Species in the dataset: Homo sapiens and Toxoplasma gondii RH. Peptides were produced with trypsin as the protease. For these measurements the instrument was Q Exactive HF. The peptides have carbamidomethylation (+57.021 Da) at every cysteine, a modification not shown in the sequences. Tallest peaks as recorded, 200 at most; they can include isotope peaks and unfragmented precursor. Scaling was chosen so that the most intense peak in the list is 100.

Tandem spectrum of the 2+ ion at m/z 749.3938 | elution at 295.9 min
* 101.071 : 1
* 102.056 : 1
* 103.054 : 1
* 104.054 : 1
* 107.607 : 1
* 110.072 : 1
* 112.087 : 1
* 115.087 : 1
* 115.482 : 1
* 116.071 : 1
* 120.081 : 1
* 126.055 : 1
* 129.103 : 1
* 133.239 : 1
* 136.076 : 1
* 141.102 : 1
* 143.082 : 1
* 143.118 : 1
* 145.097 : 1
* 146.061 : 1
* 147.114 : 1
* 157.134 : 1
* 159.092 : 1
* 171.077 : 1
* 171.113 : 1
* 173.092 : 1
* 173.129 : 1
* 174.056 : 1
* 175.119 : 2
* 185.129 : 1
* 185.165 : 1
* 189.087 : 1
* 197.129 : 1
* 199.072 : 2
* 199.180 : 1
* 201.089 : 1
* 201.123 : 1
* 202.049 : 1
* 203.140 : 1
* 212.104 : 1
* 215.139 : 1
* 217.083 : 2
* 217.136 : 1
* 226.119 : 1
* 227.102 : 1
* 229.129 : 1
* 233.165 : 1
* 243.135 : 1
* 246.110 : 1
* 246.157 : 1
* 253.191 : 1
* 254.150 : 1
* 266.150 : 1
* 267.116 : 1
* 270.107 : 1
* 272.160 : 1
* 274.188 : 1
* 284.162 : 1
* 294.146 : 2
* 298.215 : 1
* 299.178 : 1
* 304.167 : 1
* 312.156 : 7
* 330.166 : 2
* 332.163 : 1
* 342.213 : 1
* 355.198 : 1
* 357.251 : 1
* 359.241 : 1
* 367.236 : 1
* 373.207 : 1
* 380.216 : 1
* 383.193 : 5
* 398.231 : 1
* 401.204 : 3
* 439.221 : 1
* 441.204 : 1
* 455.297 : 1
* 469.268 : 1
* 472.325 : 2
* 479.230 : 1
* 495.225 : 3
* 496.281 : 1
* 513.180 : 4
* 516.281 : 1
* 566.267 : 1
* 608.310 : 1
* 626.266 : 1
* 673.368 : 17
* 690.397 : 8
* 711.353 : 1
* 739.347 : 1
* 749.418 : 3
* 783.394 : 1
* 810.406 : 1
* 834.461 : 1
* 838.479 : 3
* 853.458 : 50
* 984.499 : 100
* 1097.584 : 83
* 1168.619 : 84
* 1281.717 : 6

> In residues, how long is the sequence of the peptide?
Residue count: 12.

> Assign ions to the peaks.
- 175.119: y1
- 246.157: y2
- 359.241: y3
- 472.325: y4
- 690.397: y5
- 853.458: y6
- 984.499: y7
- 1097.584: y8
- 1168.619: y9
- 1281.717: y10
- 217.083: b2
- 330.166: b3
- 401.204: b4
- 229.129: y2-NH3
- 342.213: y3-NH3
- 455.297: y4-NH3
- 673.368: y5-NH3
- 199.072: b2-H2O
- 312.156: b3-H2O
- 383.193: b4-H2O
- 496.281: b5-H2O
- 102.056: a1
- 189.087: a2
- 373.207: a4
- 157.134: internal-IA-CO
- 173.129: internal-SI-CO
- 185.129: internal-IA
- 201.123: internal-SI
- 254.150: internal-SIA-H2O
- 272.160: internal-SIA
- 298.215: internal-IAL
- 304.167: internal-W(+31.99)L-CO
- 332.163: internal-W(+31.99)L
- 479.230: internal-ALMY
- 495.225: internal-YW(+31.99)L
- 513.180: internal-MYW(+31.99)
- 516.281: internal-W(+31.99)LLA
- 608.310: internal-YW(+31.99)LL
- 626.266: internal-LMYW(+31.99)
- 104.054: immonium M
- 112.087: immonium R-NH3
- 136.076: immonium Y
- 159.092: immonium W

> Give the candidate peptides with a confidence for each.
ESIALMYW(+31.99)LLAR (0.90)